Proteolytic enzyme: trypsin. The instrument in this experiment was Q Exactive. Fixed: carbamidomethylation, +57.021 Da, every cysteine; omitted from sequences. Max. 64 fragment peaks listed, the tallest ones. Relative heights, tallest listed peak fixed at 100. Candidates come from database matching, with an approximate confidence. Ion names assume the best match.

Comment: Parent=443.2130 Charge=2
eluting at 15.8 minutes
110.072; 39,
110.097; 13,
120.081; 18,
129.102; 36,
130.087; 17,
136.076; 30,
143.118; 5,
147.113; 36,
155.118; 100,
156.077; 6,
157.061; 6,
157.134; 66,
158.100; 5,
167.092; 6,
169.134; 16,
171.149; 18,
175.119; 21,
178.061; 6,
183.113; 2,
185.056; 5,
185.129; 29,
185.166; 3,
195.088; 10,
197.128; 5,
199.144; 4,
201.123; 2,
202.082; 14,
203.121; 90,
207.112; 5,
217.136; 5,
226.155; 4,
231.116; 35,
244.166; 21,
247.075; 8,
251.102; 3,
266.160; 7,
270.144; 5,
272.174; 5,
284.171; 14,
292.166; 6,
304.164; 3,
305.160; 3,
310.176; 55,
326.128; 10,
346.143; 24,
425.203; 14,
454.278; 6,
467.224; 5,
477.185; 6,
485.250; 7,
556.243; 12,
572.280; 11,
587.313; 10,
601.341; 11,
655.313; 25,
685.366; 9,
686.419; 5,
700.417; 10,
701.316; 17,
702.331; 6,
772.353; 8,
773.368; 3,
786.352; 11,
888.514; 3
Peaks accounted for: y1 (147.113) | y2 (310.176) | y3 (425.203) | y4 (556.243) | y5 (655.313) | y6 (786.352) | b2 (231.116) | y1-H2O (129.102) | y1-NH3 (130.087) | y2-H2O (292.166) | a2 (203.121) | VMD internal (346.143) | MVMD internal (477.185) | imm. Y (136.076)
Possible sequences:
- VMVMDYK, 99%
Share of listed intensity explained: 40%
Bond coverage: 6 of 6